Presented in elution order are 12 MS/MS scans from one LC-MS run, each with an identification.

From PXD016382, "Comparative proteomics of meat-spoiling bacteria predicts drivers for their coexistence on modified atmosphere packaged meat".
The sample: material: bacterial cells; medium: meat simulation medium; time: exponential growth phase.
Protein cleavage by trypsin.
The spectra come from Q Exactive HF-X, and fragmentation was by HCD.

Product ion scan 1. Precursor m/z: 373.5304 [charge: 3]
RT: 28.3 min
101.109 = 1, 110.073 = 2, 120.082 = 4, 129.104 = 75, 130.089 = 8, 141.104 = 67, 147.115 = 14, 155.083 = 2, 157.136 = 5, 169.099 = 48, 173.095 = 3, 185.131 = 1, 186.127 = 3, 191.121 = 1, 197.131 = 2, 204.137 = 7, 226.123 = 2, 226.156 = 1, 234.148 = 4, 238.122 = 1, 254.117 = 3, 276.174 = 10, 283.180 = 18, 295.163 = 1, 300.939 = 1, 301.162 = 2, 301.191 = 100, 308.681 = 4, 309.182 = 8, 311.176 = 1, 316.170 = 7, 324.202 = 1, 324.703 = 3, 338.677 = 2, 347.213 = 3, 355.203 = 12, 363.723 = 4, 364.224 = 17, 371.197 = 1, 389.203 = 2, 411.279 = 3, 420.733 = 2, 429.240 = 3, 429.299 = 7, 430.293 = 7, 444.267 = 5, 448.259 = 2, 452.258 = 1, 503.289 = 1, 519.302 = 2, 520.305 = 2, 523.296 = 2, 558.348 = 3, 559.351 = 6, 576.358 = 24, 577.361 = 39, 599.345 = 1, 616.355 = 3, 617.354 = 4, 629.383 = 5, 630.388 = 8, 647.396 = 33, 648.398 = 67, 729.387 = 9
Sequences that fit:
1) NNITSHSFAK - 0.90
Theoretical neutral mass: 1117.5516 Da | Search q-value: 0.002
Matched peaks:
mz,ion
129.10,y1-H2O
147.12,y1
130.09,y1-NH3
120.08,Imm-F
347.21,y3-H2O
338.68,y6++
389.20,y7++
110.07,Imm-H
452.26,y4
295.16,y5++
101.11,Imm-K

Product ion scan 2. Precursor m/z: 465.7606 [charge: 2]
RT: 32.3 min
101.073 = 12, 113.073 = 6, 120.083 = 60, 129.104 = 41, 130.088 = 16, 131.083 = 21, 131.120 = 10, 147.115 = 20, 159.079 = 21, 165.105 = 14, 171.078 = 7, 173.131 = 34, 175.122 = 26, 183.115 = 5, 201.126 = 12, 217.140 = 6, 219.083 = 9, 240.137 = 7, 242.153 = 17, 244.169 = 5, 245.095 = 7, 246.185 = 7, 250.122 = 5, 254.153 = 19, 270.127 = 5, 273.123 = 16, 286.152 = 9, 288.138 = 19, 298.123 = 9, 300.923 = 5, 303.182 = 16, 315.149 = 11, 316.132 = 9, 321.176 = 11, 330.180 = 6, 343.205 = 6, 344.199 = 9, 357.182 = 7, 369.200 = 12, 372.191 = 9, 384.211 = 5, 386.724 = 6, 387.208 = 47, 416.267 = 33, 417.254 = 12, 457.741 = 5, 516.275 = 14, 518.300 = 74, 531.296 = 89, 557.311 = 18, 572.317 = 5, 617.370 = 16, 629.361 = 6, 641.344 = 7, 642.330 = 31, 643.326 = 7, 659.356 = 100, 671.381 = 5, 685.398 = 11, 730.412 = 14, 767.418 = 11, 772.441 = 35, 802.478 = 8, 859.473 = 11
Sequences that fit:
1) ASLQDIQR - 0.99
Theoretical neutral mass: 929.4930 Da | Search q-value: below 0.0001
Matched peaks:
mz,ion
659.36,y5
531.30,y4
772.44,y6
173.13,internal SL-CO
416.27,y3
642.33,y5-NH3
175.12,y1
159.08,b2
131.08,a2
254.15,b3-H2O
242.15,internal LQ
303.18,y2
101.07,Imm-Q
201.13,internal SL
859.47,y7
321.18,y5-H2O++
286.15,y2-NH3
641.34,y5-H2O
357.18,internal LQD
330.18,y5++
386.72,y6++
183.12,internal SL-H2O
244.17,a3

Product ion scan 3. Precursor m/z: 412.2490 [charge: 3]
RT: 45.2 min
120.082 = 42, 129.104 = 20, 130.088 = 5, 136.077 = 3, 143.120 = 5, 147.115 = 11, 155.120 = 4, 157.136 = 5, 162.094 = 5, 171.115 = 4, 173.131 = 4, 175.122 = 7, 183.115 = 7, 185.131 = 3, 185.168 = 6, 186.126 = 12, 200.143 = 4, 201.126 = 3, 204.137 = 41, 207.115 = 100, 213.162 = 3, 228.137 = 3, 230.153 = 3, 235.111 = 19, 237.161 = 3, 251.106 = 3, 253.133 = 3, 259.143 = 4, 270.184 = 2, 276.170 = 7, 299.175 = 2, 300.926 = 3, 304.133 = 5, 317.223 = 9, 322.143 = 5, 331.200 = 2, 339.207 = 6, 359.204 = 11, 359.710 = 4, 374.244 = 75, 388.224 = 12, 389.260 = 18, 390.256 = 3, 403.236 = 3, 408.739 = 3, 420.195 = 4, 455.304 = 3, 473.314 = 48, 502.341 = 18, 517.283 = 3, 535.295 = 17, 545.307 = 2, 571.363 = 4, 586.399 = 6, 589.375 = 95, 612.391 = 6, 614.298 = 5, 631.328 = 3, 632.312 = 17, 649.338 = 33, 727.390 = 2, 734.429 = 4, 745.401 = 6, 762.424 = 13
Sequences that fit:
1) KTTGFNIVGLGK - 0.99
Theoretical neutral mass: 1233.7081 Da | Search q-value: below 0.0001
Matched peaks:
mz,ion
374.24,y4
473.31,y5
120.08,Imm-F
204.14,y2
649.34,b6
129.10,y1-H2O
535.30,b5
632.31,b6-NH3
762.42,b7
186.13,y2-H2O
388.22,b4
147.12,y1
317.22,y3
586.40,y6
185.17,internal IV-CO
745.40,b7-NH3
130.09,y1-NH3
143.12,internal GL-CO
171.12,internal GL
734.43,a7
200.14,internal NI-CO
259.14,b5-H2O++
420.20,internal TGFN
631.33,b6-H2O
237.16,y5++
517.28,b5-H2O
228.14,internal NI
213.16,internal IV
230.15,b2
545.31,y11-NH3++
270.18,internal IVG
331.20,b3

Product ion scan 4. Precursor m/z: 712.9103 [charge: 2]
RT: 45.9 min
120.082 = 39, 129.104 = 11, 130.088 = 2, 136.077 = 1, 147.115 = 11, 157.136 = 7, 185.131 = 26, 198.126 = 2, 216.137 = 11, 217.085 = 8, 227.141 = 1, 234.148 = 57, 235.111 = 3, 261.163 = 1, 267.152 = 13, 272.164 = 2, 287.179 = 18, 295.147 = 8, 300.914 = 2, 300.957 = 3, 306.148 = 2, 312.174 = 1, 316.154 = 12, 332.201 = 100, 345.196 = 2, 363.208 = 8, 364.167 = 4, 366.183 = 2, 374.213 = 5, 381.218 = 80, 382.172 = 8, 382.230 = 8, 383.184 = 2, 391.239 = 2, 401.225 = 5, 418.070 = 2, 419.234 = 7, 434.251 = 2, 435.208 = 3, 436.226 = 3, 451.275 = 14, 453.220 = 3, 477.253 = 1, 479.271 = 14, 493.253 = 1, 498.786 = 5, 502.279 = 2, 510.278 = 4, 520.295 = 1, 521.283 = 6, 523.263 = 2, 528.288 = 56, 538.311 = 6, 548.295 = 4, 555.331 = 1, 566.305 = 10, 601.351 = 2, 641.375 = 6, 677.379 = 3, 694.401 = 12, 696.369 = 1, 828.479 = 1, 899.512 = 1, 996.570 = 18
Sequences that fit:
1) SEVLPANLVQAQR - 0.90
Theoretical neutral mass: 1423.7783 Da | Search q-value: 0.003
Matched peaks:
mz,ion
996.57,y9
316.15,b3
217.09,b2
498.79,y9++
502.28,y4
601.35,y5
828.48,y7
555.33,y10++
899.51,y8

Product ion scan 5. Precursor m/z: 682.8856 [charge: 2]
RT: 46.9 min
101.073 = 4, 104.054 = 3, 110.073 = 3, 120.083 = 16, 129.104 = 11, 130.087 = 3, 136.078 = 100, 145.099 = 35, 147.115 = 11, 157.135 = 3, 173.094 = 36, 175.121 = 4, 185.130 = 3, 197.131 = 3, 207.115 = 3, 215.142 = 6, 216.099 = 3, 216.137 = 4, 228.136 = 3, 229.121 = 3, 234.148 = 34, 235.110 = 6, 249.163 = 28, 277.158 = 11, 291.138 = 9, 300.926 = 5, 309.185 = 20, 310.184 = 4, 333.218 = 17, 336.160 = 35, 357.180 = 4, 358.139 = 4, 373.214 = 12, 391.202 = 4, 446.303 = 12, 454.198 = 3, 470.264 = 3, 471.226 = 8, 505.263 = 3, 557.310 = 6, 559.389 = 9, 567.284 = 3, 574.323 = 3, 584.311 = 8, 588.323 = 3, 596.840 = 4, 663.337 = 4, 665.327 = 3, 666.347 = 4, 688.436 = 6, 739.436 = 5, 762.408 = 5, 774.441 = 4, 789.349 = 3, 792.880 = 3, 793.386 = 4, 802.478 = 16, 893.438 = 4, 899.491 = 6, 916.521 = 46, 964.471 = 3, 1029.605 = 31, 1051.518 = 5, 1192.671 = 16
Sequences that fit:
1) TAYLNNELLVSK - 0.99
Theoretical neutral mass: 1363.7347 Da | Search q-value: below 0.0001
Matched peaks:
mz,ion
136.08,Imm-Y
916.52,y8
173.09,b2
336.16,b3
145.10,a2
234.15,y2
1029.61,y9
249.16,internal YL-CO
333.22,y3
802.48,y7
1192.67,y10
446.30,y4
147.12,y1
129.10,y1-H2O
277.16,internal YL
559.39,y5
471.23,internal LNNE
688.44,y6
235.11,internal AY
899.49,y8-NH3
596.84,y10++
216.14,y2-H2O
391.20,internal YLN
358.14,internal NNE
357.18,internal NEL
130.09,y1-NH3
207.12,internal AY-CO
228.14,internal LN
470.26,internal NELL
588.32,y10-NH3++
789.35,b7-NH3

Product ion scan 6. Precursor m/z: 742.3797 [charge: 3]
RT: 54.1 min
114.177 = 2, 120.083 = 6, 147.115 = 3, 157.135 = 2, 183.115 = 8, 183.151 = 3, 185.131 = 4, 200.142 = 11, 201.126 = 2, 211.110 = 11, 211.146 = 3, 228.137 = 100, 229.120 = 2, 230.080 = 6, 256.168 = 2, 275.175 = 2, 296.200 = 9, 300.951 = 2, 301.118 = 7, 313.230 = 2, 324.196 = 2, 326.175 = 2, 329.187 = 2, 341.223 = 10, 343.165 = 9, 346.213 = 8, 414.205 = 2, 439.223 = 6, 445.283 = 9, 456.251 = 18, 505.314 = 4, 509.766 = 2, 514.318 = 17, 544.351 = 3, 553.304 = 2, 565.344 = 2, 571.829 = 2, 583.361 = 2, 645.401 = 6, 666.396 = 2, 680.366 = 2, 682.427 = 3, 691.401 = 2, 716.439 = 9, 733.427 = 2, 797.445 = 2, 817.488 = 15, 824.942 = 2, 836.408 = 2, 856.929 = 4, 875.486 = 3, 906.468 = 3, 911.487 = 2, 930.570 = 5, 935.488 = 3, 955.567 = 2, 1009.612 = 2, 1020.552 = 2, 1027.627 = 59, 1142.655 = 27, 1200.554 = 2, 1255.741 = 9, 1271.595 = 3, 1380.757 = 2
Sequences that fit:
1) DNALVLNTIAGFDEKDSTSSK - 0.90
Theoretical neutral mass: 2224.0859 Da | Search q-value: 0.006
Matched peaks:
mz,ion
301.12,b3
230.08,b2
120.08,Imm-F
856.93,y16++
147.12,y1
1271.60,y12
906.47,y17++
1200.55,y11
414.21,b4
Apparently also in the isolation window: LNIDPLTATVVAQK (2+, m/z 741.94): b2 228.14, y2 275.18, b3 341.22, y3 346.21, y4 445.28, b4 456.25, y5 544.35, b5 553.30, y6 645.40, y7 716.44, y8 817.49, y9 930.57, y10 1027.63, y11 1142.66, y12 1255.74

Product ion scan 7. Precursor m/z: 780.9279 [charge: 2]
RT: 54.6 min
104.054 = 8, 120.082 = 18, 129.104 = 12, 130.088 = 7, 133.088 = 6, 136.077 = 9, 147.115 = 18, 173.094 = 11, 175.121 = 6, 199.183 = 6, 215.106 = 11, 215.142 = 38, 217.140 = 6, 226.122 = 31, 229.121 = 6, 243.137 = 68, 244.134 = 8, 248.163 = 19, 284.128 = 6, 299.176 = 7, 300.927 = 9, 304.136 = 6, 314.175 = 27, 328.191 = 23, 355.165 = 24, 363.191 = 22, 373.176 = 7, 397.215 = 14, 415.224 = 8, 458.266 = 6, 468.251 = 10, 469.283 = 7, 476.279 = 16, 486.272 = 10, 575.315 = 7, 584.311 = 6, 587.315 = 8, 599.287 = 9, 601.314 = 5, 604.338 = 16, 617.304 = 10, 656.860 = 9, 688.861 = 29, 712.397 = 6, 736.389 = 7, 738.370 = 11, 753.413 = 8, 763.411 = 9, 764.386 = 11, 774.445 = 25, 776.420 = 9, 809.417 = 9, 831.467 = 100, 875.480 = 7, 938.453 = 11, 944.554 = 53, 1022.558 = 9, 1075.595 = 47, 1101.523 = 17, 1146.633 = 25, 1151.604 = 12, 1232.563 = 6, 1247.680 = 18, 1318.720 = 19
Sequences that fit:
1) LEATAMLGGIQIDTK - 0.99
Theoretical neutral mass: 1559.8229 Da | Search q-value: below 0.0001
Matched peaks:
mz,ion
831.47,y8
243.14,b2
944.55,y9
1075.60,y10
215.14,a2
226.12,internal ATA-H2O
314.18,b3
774.45,y7
1146.63,y11
363.19,y3
248.16,y2
1318.72,y13
1247.68,y12
147.12,y1
476.28,y4
604.34,y5
397.22,b4-H2O
129.10,y1-H2O
173.09,internal AT
617.30,b6
468.25,b5-H2O
244.13,internal ATA
104.05,Imm-M
415.22,b4
587.32,y5-NH3
373.18,internal EATA
299.18,internal GIQ
130.09,y1-NH3
229.12,internal ID
458.27,y4-H2O
304.14,internal TAM
Apparently also in the isolation window: VDLMYEAYGELEK (2+, m/z 780.38): b2 215.11, b3 328.19, y7 809.42, y8 938.45, y9 1101.52, y10 1232.56

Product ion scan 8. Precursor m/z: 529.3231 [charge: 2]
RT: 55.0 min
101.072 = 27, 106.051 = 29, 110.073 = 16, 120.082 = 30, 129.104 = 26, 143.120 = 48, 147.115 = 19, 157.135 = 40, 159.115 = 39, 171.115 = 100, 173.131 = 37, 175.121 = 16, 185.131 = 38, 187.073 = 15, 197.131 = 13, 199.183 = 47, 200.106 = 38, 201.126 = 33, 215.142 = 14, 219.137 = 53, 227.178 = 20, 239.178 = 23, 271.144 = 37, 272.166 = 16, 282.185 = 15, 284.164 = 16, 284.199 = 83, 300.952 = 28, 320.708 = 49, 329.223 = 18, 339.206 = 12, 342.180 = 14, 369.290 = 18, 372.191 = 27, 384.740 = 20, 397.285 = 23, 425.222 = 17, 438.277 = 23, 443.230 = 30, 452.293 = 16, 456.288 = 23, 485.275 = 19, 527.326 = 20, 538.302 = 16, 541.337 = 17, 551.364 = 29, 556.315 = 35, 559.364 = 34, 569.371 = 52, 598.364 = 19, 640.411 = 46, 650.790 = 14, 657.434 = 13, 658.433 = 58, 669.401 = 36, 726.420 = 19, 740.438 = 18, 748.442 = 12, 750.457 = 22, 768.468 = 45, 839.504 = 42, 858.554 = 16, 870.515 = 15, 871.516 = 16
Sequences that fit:
1) VAIITAAQALS - 0.99
Theoretical neutral mass: 1056.6179 Da | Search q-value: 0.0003
Matched peaks:
mz,ion
171.12,b2
284.20,b3
219.14,y2
569.37,b6
143.12,a2
640.41,b7
768.47,b8
839.50,b9
271.14,internal AAQ
201.13,y2-H2O
106.05,y1
551.36,b6-H2O
372.19,internal TAAQ
101.07,Imm-Q
397.29,b4
750.46,b8-H2O
369.29,a4
272.17,y3-H2O
342.18,internal AAQA

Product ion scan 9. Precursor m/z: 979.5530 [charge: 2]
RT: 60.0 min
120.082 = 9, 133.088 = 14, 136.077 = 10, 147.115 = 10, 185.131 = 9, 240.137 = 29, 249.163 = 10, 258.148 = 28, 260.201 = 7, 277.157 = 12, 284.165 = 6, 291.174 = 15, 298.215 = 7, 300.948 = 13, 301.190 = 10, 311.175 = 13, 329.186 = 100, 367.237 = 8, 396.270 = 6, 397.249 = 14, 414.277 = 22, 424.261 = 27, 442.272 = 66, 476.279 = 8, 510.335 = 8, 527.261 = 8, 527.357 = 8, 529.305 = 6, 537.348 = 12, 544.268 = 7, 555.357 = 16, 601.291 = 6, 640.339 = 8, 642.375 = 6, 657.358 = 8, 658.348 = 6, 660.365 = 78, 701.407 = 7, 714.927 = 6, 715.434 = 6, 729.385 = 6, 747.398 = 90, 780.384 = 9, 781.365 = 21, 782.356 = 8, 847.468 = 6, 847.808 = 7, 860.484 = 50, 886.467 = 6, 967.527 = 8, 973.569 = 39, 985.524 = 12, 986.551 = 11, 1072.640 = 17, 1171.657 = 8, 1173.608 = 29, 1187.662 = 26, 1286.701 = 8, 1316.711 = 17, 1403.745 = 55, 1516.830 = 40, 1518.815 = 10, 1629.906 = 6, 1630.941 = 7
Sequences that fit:
1) GSLAIISEDVILSPSSELK - 0.99
Theoretical neutral mass: 1957.0619 Da | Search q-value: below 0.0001
Matched peaks:
mz,ion
329.19,b4
747.40,y7
660.37,y6
442.27,b5
1403.75,y13
860.48,y8
1516.83,y14
973.57,y9
240.14,b3-H2O
258.15,b3
424.26,b5-H2O
1187.66,y11
414.28,a5
1316.71,y12
1072.64,y10
555.36,b6
311.18,b4-H2O
537.35,b6-H2O
985.52,b10
301.19,a4
147.12,y1
185.13,internal LA
967.53,b10-H2O
476.28,y4
260.20,y2
298.22,internal LAI
886.47,b9
1629.91,y15
729.39,y7-H2O

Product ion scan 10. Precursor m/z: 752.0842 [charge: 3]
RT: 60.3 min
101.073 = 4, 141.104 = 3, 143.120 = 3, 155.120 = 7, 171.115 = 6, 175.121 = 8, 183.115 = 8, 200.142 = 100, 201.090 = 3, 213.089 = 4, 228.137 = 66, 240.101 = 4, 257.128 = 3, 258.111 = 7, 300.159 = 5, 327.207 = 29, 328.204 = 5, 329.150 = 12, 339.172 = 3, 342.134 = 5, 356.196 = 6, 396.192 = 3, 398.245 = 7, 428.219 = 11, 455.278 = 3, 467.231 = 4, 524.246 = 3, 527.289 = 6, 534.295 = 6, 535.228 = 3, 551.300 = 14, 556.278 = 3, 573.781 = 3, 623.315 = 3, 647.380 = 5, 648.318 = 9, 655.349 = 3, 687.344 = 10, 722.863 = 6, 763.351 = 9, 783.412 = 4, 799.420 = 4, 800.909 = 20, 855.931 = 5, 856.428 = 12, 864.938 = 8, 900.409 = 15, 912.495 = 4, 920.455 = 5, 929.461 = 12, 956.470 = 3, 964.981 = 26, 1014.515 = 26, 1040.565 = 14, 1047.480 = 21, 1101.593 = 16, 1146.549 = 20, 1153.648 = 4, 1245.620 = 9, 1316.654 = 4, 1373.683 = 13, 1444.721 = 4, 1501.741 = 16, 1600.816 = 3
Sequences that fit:
1) SYGIHVAALAGLPDELITNATK - 0.90
Theoretical neutral mass: 2253.2005 Da | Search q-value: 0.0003
Matched peaks:
mz,ion
1101.59,y10
1040.57,b11
551.30,y10++
534.30,y5
647.38,y6
1153.65,b12
799.42,b8

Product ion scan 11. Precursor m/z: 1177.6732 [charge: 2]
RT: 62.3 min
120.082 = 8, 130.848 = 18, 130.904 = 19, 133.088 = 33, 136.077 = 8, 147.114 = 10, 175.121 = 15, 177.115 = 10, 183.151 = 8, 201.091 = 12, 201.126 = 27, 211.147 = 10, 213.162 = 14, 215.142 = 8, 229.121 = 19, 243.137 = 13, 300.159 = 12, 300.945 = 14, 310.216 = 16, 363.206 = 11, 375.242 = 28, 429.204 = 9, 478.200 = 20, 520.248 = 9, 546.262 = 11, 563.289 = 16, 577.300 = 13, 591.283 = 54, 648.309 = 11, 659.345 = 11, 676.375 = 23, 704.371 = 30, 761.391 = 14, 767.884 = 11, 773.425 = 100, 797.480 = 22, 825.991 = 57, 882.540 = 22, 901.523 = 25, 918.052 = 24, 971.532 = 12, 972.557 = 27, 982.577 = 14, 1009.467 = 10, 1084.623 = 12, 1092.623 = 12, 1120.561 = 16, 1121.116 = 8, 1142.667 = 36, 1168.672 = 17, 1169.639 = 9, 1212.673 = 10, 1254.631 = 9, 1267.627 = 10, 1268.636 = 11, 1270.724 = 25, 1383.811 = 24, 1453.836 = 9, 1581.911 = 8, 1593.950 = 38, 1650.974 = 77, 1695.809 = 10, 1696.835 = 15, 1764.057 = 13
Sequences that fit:
1) LGGYEAIGPILQGLAKPVSDLSR - 0.99
Theoretical neutral mass: 2353.3005 Da | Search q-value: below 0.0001
Matched peaks:
mz,ion
773.43,y7
1650.97,y16
825.99,y16++
591.28,b6
1593.95,y15
1142.67,y11
704.37,b7
375.24,y3
201.13,internal LS
972.56,y9
901.52,y8
1270.72,y12
1383.81,y13
918.05,y18++
676.38,y6
797.48,y15++
882.54,y17++
229.12,internal DL
1168.67,parent-H2O++
563.29,a6
175.12,y1
982.58,y19++
761.39,b8
1764.06,y17
577.30,y5
971.53,b10
1092.62,y21++
201.09,internal EA
1084.62,b11
659.35,y6-NH3
1212.67,b12
211.15,internal PI
520.25,b5
1453.84,b15
136.08,Imm-Y
183.15,internal PI-CO
1581.91,b16
1121.12,y22++

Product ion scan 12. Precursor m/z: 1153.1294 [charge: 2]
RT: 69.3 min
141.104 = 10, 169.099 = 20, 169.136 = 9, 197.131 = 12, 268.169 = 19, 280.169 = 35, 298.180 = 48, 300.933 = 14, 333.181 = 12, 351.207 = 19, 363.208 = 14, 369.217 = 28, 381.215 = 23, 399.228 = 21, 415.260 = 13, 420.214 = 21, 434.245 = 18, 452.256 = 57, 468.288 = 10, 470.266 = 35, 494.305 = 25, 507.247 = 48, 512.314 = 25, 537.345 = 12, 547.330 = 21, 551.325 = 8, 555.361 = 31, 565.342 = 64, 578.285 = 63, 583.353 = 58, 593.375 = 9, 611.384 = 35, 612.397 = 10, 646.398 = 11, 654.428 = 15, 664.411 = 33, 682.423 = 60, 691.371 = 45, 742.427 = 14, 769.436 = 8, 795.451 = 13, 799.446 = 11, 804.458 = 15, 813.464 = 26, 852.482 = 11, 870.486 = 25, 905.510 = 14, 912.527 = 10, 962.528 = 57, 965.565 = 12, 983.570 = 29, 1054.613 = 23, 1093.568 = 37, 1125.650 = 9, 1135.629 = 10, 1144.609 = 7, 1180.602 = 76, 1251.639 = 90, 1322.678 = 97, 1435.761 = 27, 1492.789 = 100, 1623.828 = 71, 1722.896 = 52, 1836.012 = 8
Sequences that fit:
1) APVTTIVMGLAASMGTIIASSGEK - 0.99
Theoretical neutral mass: 2304.2069 Da | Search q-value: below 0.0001
Matched peaks:
mz,ion
1492.79,y16
1322.68,y14
1251.64,y13
1180.60,y12
1623.83,y17
565.34,b6-H2O
578.29,y6
682.42,b7
583.35,b6
962.53,y10
452.26,b5-H2O
1722.90,y18
298.18,internal PVT
507.25,y5
691.37,y7
1093.57,y11
611.38,internal PVTTIV
280.17,internal PVT-H2O
470.27,b5
664.41,b7-H2O
555.36,a6
983.57,b10
369.22,b4
1435.76,y15
813.46,b8
870.49,b9
512.31,internal PVTTI
1054.61,b11
399.23,internal PVTT
420.21,y4
169.10,b2
268.17,b3
351.21,b4-H2O
654.43,a7
804.46,y8
905.51,y9
795.45,b8-H2O
415.26,internal VTTI
965.57,b10-H2O
333.18,y3
197.13,internal PV
852.48,b9-H2O
141.10,a2
169.14,internal PV-CO
1125.65,b12
1144.61,parent-NH3++